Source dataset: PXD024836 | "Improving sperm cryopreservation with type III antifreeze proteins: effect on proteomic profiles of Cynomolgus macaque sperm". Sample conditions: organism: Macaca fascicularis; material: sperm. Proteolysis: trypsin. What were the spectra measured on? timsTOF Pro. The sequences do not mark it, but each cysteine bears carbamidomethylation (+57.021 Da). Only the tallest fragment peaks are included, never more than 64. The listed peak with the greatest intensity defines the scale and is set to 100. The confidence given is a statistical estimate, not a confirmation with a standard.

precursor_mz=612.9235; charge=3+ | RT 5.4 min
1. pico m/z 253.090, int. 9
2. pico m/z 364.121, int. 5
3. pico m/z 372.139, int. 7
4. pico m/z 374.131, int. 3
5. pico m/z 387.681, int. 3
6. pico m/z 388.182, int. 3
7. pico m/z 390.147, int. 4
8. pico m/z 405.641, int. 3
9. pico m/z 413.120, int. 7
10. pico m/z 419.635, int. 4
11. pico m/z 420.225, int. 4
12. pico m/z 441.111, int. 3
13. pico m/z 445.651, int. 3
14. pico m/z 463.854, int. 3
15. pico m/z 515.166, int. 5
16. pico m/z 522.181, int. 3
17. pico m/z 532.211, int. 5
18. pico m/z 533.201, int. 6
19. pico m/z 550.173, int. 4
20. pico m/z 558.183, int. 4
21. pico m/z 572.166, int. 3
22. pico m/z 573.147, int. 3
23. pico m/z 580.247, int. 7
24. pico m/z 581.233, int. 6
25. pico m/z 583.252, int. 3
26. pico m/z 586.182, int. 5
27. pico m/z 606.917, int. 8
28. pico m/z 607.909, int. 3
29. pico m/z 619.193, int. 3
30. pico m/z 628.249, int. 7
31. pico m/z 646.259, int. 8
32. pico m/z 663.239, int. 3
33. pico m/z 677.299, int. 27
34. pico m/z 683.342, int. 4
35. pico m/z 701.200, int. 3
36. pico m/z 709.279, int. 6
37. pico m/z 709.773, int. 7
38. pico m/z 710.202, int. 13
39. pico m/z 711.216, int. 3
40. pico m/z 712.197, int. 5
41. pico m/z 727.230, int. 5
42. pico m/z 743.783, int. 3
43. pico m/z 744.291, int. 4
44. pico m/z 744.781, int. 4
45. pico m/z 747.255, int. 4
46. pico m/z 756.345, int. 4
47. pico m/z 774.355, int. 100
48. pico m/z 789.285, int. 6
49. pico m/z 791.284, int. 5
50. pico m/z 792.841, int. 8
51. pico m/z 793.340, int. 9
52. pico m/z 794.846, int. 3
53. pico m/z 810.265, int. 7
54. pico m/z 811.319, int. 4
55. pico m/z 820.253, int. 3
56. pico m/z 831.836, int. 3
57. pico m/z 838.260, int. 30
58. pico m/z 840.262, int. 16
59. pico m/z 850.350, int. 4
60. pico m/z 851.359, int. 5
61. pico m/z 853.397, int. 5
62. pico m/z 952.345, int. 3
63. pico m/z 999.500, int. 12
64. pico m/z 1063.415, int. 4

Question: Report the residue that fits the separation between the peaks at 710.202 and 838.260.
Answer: Gap: 128.058 | Match: glutamine (Q) | Residue mass: 128.059

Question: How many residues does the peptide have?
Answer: 14 residues.

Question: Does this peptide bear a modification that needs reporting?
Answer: Yes, the peptide is modified: deamidation on N2.

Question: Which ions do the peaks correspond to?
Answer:
420.23  y3
580.25  y4
677.30  y5
774.36  y6
387.68  y6²⁺
999.50  y8
792.84  y12²⁺
850.35  y13²⁺
253.09  b2
390.15  b3
550.17  b4
710.20  b5
838.26  b6
419.64  b6²⁺
1063.42  b8
532.21  b8²⁺
709.28  b11²⁺
789.29  b12²⁺
372.14  b3-H2O
820.25  b6-H2O
522.18  a4
810.27  a6
606.92  p-H2O³⁺
413.12  int(N[Deamidated]HC)
515.17  int(PPCC)
573.15  int(N[Deamidated]HCC)
586.18  int(HCCQ)
628.25  int(PPCCI)
793.34  y12²⁺ isotope

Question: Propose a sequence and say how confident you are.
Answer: HN[Deamidated]HCCQPKPPCCIK
How sure: 0.99
Other candidates: none close

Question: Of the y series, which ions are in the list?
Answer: y3, y4, y5, y6, y8, y12 and y13.

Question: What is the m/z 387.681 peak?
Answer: The peak at m/z 387.681 comes from y6²⁺, that is, the last 6 residues (PPCCIK), charge 2+.

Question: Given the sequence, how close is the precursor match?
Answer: Taking 612.9302 as the calculated m/z, the error equals -10.9 ppm.